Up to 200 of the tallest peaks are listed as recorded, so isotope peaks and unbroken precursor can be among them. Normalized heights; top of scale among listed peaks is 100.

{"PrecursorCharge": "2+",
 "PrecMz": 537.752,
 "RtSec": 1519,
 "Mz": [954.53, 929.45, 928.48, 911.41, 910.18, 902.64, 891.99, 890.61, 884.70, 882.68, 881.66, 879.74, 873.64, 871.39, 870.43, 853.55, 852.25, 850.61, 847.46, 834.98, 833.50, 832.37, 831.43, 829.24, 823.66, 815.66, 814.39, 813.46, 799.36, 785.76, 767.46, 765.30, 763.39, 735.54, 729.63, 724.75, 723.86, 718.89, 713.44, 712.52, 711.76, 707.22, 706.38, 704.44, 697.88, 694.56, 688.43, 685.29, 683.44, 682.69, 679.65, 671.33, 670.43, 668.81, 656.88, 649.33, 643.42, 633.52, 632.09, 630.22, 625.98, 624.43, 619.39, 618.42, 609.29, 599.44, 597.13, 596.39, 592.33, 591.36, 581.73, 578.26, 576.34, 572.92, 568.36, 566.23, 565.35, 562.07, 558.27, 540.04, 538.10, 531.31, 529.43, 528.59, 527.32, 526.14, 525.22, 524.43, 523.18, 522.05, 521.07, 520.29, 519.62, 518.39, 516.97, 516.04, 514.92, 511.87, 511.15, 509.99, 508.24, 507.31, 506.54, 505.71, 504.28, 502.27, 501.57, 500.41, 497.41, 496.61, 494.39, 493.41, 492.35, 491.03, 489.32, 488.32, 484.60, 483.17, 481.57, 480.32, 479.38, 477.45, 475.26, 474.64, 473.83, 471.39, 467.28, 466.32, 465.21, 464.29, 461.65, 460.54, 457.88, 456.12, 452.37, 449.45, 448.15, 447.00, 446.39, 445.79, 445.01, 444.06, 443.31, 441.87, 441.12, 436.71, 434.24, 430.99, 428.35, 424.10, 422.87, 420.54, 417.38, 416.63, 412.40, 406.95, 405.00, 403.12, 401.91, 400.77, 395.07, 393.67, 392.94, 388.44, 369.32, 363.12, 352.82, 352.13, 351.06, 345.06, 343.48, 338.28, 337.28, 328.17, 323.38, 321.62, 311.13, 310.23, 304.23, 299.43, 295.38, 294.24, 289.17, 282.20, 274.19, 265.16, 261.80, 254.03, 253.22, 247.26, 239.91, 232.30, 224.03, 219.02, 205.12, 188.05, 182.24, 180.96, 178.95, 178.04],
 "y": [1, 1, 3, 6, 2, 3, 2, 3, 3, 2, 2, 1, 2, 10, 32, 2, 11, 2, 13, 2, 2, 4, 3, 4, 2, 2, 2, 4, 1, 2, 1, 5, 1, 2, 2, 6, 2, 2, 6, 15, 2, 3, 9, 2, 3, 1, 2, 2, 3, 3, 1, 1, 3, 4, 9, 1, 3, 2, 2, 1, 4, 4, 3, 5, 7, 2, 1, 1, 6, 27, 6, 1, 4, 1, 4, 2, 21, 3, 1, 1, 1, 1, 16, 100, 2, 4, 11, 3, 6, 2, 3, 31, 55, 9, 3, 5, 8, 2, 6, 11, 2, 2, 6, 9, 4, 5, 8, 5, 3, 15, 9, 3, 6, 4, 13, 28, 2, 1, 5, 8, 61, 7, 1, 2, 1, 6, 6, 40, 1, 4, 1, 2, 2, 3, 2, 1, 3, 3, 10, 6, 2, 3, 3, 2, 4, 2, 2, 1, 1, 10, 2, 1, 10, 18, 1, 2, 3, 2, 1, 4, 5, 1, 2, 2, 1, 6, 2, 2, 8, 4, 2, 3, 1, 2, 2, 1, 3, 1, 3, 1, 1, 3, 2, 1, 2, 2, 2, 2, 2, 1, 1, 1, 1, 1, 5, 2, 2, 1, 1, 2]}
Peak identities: 294.24: y2, 466.32: y4, 565.35: y5, 712.52: y6, 813.46: y7, 870.43: y8, 205.12: b2, 363.12: b4, 609.29: b6, 928.48: b9, 591.36: b6-H2O, 706.38: b7-H2O, 528.59: p-H2O++, 467.28: y4 isotope, 566.23: y5 isotope, 592.33: b6-H2O isotope, 707.22: b7-H2O isotope, 713.44: y6 isotope, 814.39: y7 isotope, 871.39: y8 isotope, 929.45: b9 isotope
Peptide call: GM(ox)GTFVDGFK (99%)
Mods: oxidation on M2 | Formula: C48H71N11O15S | Theoretical neutral mass: 1073.4852 Da | Protein's organism: Trypanosoma brucei | Order taken from the database: G1-M2, D7-G8

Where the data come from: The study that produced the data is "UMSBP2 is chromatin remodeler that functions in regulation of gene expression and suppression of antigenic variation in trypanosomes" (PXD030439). The specimen is from Trypanosoma brucei. Digested with trypsin. Acquired on LTQ Orbitrap with CID. Fragment tolerance: 0.5 m/z.